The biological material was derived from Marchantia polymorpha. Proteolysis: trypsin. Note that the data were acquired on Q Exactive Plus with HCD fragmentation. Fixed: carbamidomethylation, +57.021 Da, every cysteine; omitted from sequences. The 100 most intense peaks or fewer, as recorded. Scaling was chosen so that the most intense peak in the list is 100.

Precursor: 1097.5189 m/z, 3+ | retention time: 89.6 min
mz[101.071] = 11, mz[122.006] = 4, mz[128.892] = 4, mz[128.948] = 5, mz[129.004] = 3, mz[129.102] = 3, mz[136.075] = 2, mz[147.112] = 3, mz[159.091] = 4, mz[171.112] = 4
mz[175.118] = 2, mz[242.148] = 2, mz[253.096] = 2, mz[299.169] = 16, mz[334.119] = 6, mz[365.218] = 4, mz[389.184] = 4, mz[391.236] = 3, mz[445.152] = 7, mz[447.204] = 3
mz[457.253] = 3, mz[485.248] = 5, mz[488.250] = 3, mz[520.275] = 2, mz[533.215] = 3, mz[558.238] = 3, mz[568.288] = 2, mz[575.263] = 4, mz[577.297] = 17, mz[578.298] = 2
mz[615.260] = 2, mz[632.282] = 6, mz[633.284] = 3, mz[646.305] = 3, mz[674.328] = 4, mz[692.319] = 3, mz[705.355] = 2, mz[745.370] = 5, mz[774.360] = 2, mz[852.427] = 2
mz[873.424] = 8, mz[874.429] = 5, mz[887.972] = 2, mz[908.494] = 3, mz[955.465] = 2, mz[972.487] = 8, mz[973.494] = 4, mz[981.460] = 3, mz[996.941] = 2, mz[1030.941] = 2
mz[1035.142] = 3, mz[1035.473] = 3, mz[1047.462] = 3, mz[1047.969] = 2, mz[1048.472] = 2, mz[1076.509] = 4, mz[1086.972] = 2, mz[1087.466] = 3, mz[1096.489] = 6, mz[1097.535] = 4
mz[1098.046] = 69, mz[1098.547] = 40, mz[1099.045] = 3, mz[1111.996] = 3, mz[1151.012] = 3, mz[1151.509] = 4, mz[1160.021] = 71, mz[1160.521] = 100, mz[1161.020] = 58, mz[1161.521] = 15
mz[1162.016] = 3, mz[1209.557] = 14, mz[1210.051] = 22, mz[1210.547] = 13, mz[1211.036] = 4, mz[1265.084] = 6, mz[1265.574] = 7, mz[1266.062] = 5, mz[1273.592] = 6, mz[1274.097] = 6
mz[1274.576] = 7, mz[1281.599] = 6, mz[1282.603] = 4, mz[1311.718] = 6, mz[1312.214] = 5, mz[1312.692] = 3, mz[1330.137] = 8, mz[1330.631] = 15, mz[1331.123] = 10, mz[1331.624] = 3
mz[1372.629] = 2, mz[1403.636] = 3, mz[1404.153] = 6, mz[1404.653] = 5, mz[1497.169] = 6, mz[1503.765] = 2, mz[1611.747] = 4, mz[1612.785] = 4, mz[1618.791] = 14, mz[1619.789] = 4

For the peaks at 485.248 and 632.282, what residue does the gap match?
Gap of 147.034 observed, consistent with residue mass 147.035 for methionine (M) with oxidation.

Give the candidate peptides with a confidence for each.
VAQWM(+15.99)LQVPGATSYMGCIGKDEFGQEMIK
ID confidence: very strong

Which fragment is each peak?
101.071  Imm-Q
129.102  y1-H2O
136.075  Imm-Y
147.112  y1
159.091  Imm-W
171.112  b2
242.148  internal LQ
299.169  b3
334.119  internal WM(+15.99)
389.184  internal M(+15.99)LQ
391.236  y3
447.204  internal WM(+15.99)L
457.253  a4
485.248  b4
488.250  internal M(+15.99)LQV
520.275  y4
533.215  internal AQWM(+15.99)
568.288  b5-CH4SO
575.263  internal QWM(+15.99)L
615.260  b5-NH3
632.282  b5
633.284  b5 13C
705.355  y6
745.370  b6
852.427  y7
873.424  b7
874.429  b7 13C
908.494  b8-CH4SO
955.465  b8-NH3
972.487  b8
973.494  b8 13C
981.460  y8
996.941  y17(2+)
1047.462  y18(2+)
1047.969  y18(2+) 13C
1048.472  y18(2+) 13C2
1151.012  y21-H2O(2+)
1151.509  y21-H2O(2+) 13C
1160.021  y21(2+)
1160.521  y21(2+) 13C
1161.020  y21(2+) 13C2
1161.521  y21(2+) 13C3
1209.557  y22(2+)
1210.051  y22(2+) 13C
1210.547  y22(2+) 13C2
1265.084  y23-NH3(2+)
1273.592  y23(2+)
1274.097  y23(2+) 13C
1281.599  y11
1282.603  y11 13C
1330.137  y24(2+)
1330.631  y24(2+) 13C
1331.123  y24(2+) 13C2
1331.624  y24(2+) 13C3
1403.636  y25(2+)
1611.747  y14
Further peaks fit a co-eluting peptide: AAYDRDSNIASLLLDPDFAK (2+, m/z 1098.05): y3 365.218, y5 577.297, y6 692.319, b14 1503.765, b15 1618.791